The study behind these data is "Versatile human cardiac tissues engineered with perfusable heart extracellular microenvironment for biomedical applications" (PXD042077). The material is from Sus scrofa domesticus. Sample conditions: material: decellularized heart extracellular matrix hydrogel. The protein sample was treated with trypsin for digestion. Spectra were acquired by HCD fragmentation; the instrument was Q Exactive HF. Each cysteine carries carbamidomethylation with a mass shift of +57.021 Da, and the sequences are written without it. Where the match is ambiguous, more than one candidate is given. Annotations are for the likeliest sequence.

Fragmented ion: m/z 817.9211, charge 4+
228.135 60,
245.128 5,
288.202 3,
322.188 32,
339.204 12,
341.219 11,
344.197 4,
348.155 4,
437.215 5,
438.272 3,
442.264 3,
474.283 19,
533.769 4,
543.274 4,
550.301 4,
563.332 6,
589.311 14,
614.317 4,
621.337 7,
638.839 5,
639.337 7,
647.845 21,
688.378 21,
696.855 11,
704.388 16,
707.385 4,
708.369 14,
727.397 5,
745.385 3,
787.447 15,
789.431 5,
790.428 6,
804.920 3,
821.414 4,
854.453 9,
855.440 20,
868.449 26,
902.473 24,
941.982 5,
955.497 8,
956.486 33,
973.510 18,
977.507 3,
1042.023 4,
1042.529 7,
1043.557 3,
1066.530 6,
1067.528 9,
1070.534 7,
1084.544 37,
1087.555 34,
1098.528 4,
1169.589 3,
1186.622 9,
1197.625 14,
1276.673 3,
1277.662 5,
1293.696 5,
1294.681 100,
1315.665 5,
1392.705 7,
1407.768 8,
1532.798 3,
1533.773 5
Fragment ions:
| m/z | ion |
|---|---|
| 288.202 | y2 +IR |
| 474.283 | y3 +W |
| 589.311 | y4 +D |
| 688.378 | y5 +V |
| 787.447 | y6 +V |
| 902.473 | y7 +D |
| 973.510 | y8 +A |
| 1087.555 | y9 +N |
| 1186.622 | y10 +V |
| 1315.665 | y11 +E |
| 1533.773 | y13 +FA |
| 442.264 | b4 |
| 614.317 | b6 +GD |
| 727.397 | b7 +L |
| 1392.705 | b13 |
| 696.855 | b13++ |
| 745.385 | b14++ +P |
| 868.449 | b16++ +FV |
| 941.982 | b17++ +F |
| 977.507 | b18++ +A |
| 1042.023 | b19++ +E |
| 955.497 | y8-H2O |
| 956.486 | y8-NH3 |
| 1070.534 | y9-NH3 |
| 1169.589 | y10-NH3 |
| 344.197 | int. PFV |
| 348.155 | int. FAE |
| 1042.529 | b19++ isotope |
Top candidate: AIKEGDLSTKYDAPFVFAEVNADVVDWIR
How sure: 98%
Theoretical neutral mass: 3267.6452 Da; Explained intensity: 40%; Cleavages seen: 17 of 28; Taxon: Sus scrofa; Precursor neutral mass: 3267.655 Da; Order not shown by the fragments: A1-E4, G5-D6, S8-A13, F15-V16, I28-R29
Probable second peptide in the scan: INLPIQTFSALNFR [z=2] - b2 228.135, y2 322.188, b3 341.219, b4 438.272, y6 707.385, y7 854.453, y11 1293.696